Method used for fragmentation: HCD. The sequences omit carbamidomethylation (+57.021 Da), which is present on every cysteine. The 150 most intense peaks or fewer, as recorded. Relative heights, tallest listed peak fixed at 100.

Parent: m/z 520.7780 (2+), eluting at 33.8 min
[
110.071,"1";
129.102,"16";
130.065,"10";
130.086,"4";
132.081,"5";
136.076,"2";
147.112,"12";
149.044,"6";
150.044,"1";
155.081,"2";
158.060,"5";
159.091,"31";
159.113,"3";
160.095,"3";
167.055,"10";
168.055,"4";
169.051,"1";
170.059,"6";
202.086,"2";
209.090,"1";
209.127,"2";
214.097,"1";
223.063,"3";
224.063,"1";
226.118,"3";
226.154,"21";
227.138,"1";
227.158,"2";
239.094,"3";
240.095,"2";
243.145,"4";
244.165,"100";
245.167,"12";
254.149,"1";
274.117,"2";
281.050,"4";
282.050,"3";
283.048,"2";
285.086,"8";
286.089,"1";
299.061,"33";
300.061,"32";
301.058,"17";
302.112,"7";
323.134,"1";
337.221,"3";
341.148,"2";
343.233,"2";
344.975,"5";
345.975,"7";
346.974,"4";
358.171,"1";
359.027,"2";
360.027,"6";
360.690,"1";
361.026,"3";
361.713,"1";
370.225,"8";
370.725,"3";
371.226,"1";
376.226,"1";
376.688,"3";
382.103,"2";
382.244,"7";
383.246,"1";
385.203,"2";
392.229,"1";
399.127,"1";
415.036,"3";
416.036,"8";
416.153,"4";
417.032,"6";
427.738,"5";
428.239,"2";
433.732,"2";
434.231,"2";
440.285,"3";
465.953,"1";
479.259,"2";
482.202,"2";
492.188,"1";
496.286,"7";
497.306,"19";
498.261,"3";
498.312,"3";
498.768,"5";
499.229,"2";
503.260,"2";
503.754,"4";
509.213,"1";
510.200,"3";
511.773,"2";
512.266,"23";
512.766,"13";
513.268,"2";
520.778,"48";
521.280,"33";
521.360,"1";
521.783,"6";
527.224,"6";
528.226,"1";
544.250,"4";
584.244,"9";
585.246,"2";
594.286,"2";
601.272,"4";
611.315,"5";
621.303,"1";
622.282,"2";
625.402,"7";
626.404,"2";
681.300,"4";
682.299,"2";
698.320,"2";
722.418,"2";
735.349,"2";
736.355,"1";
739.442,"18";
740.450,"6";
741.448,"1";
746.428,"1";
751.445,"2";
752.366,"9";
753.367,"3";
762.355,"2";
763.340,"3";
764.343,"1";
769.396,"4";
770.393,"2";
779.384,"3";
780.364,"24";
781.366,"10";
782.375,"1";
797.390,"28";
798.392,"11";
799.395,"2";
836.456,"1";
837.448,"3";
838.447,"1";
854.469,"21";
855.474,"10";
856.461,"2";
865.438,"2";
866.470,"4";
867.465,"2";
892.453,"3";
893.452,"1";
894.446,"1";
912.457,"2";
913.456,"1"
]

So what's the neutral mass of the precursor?
1039.541 Da, found by subtracting 1.00728 from the m/z and multiplying the difference by 2.

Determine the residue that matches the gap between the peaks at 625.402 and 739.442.
The gap comes to 114.040. The residue that fits is asparagine (N), residue mass 114.043.

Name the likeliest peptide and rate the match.
WDNKGPVPK
Reliability: 99%

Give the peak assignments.
y1-18 129.102
y1-17 130.086
y1 147.112
int(GP) 155.081
Imm-W 159.091
Imm-W iso1 160.095
y2-18 226.154
y2-17 227.138
y2-18 iso1 227.158
int(NK) 243.145
y2 244.165
y2 iso1 245.167
int(GPV) 254.149
a2 274.117
b2 302.112
b6-17^2 341.148
y3 343.233
int(DNK) 358.171
y7-17^2 361.713
y7^2 370.225
y7^2 iso1 370.725
y7^2 iso2 371.226
int(KGPV) 382.244
int(KGPV) iso1 383.246
b3-17 399.127
b3 416.153
y8^2 427.738
y8^2 iso1 428.239
y4 440.285
y5 497.306
y5 iso1 498.312
prec-18^2 511.773
prec-17^2 512.266
prec-17^2 iso1 512.766
prec-17^2 iso2 513.268
prec^2 520.778
prec^2 iso1 521.280
prec^2 iso2 521.783
b4-17 527.224
b4-17 iso1 528.226
b4 544.250
b5-17 584.244
b5-17 iso1 585.246
b5 601.272
y6 625.402
y6 iso1 626.404
b6-17 681.300
b6-17 iso1 682.299
b6 698.320
y7-17 722.418
y7 739.442
y7 iso1 740.450
y7 iso2 741.448
a7 769.396
a7 iso1 770.393
b7-18 779.384
b7-17 780.364
b7-17 iso1 781.366
b7-17 iso2 782.375
b7 797.390
b7 iso1 798.392
b7 iso2 799.395
y8-18 836.456
y8-17 837.448
y8-17 iso1 838.447
y8 854.469
y8 iso1 855.474

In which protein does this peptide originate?
YTH domain-containing family protein 1 (YTHDF1, Q9BYJ9), residues 274 to 282.

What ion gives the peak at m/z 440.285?
It is y4 at m/z 440.285: the last 4 residues (PVPK), charge 1+.

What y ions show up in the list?
y1, y2, y3, y4, y5, y6, y7 and y8.

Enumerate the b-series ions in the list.
b2, b3, b4, b5, b6 and b7.